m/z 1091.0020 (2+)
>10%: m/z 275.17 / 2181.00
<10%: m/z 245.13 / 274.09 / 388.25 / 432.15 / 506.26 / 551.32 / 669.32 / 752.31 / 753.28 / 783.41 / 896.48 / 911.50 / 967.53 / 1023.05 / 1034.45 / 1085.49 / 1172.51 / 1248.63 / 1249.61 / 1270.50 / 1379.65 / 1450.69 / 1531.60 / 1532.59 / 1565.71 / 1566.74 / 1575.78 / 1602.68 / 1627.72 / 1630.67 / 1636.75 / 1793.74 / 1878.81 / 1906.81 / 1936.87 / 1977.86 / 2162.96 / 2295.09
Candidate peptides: {"IMNGEADAMSLDGGFVYIAGK + a sodium ion in place of a proton (+21.982 Da) (site open)": "fairly high, 90%"}
Species: Homo sapiens
Measured neutral mass: 2179.989 Da
Matched peaks:
mz,ion
245.13,b2
275.17,y3
388.25,y4
432.15,int. MNGE
551.32,y5
911.50,y9
1034.45,y20^2
1248.63,y12
1270.50,b12
1379.65,y13
1450.69,y14
1531.60,b15
1565.71,y15
1602.68,a16
1630.67,b16
1636.75,y16
1793.74,b17
1878.81,a18
1906.81,b18
1936.87,y19
1977.86,b19

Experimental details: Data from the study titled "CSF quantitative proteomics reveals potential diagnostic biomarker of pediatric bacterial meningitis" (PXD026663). organism=Homo sapiens. Sample conditions: material: cerebrospinal fluid. Cleaved with trypsin. MS instrument: Q Exactive. The peak lists were processed by MaxQuant, which moves fragments of known charge to their 1+ m/z.